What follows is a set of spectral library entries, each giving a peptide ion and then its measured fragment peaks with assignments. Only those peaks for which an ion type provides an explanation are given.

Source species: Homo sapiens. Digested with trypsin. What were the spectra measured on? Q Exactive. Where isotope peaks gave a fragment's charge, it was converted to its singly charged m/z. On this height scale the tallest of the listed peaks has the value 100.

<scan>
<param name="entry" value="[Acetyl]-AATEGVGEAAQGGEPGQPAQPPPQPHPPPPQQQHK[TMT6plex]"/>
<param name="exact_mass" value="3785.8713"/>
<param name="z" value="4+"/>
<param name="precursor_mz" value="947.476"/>
<masses>110.072 155.082 185.092 186.088 187.071 195.113 207.124 226.119 230.170 235.119 258.108 268.129 283.140 286.140 288.119 297.156 323.171 341.145 376.276 397.172 415.182 420.224 451.230 454.193 472.204 513.334 557.284 571.273 579.288 641.395 654.336 769.449 994.560 1091.617 1188.670 1285.723 1519.829 1744.947 1841.998 1939.051</masses>
<heights>3.7 5.7 5.1 4.1 7.3 5.7 6.3 7.6 10.8 5.7 4.3 14.8 22.6 10.6 7.8 12.8 12.3 3.6 13.1 13.5 7.5 17.0 6.8 10.9 32.2 14.4 15.5 9.6 8.1 3.6 19.2 3.9 9.6 71.0 41.4 100.0 4.2 2.7 37.8 32.3</heights>
<annotation>"immonium H" "internal PG" "b_2" "internal QG" "internal EG" "internal PP" "internal PH-CO" "internal QP" "intact tag" "internal PH" "internal GEA" "b_3-H2O" "internal PGQ" "b_3" "internal TEG" "internal QPA" "internal QPP" "internal GGEP" "y_1" "b_4-H2O" "b_4" "internal QPPP" "internal PPQQ" "b_5-H2O" "b_5" "y_2" "internal PPQPH" "b_6" "internal PPQQQ" "y_3" "internal PPPQPH" "y_4" "y_6" "y_7" "y_8" "y_9" "y_11" "y_13" "y_14" "y_15"</annotation>
</scan>
Match probability: 99%

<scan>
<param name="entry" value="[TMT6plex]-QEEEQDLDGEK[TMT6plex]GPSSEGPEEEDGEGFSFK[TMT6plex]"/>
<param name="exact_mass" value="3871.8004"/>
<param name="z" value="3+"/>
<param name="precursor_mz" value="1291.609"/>
<masses>230.170 330.233 358.228 376.275 459.276 487.270 523.343 544.328 588.320 610.376 616.312 717.361 745.357 757.444 814.464 845.418 873.414 988.441 1000.529 1000.994 1115.551 1199.526 1216.552 1244.601 1373.648 1402.615 1599.733 1656.757 1731.878 1759.871 2056.906 2113.953 2189.061 2217.056 2274.084 2657.262 3872.803</masses>
<heights>66.6 10.0 21.5 32.0 5.3 24.7 21.9 5.0 7.1 23.2 21.6 9.2 18.7 12.2 47.7 6.0 9.5 65.6 100.0 3.8 18.8 3.8 93.3 13.2 8.9 11.4 12.6 29.9 7.6 18.1 2.6 6.6 4.1 27.0 4.4 56.2 86.2</heights>
<annotation>"intact tag" "a_1" "b_1" "y_1" "a_2" "b_2" "y_2" "internal GEK[TMT6plex]" "a_3" "y_3" "b_3" "a_4" "b_4" "y_4" "y_5" "a_5" "b_5" "b_6" "y_7" "b_14 2+" "y_8" "b_8-NH3" "b_8" "y_9" "y_10" "b_10" "y_12" "y_13" "a_11" "b_11" "y_17" "y_18" "a_16" "b_16" "b_17" "y_21" "prec"</annotation>
</scan>
Match probability: 99%

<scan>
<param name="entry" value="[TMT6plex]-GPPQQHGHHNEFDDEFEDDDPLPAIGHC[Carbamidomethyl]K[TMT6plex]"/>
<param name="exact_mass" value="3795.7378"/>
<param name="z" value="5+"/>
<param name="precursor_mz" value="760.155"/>
<masses>110.071 120.081 169.097 230.170 287.191 328.115 365.696 376.275 384.245 483.572 534.780 536.308 562.825 611.350 652.289 660.330 673.365 724.852 730.384 737.412 843.468 874.469 931.491 1011.558 1808.798 1825.819 1954.862</masses>
<heights>11.1 18.7 4.9 15.3 3.8 2.2 2.7 18.3 1.9 3.6 1.8 14.9 1.8 8.9 5.5 3.1 6.8 9.6 28.6 9.0 10.0 2.0 2.2 100.0 7.5 45.2 21.5</heights>
<annotation>"immonium H" "immonium F" "internal PA" "intact tag" "b_1" "internal DDP" "y_4 2+" "y_1" "b_2" "b_11 3+" "b_8 2+" "y_2" "y_8 2+" "y_9 2+" "b_15 3+" "b_10 2+" "y_3" "b_11 2+" "y_4" "b_5" "y_5" "b_6" "b_7" "y_7" "b_14-NH3" "b_14" "b_15"</annotation>
</scan>
Match probability: 99%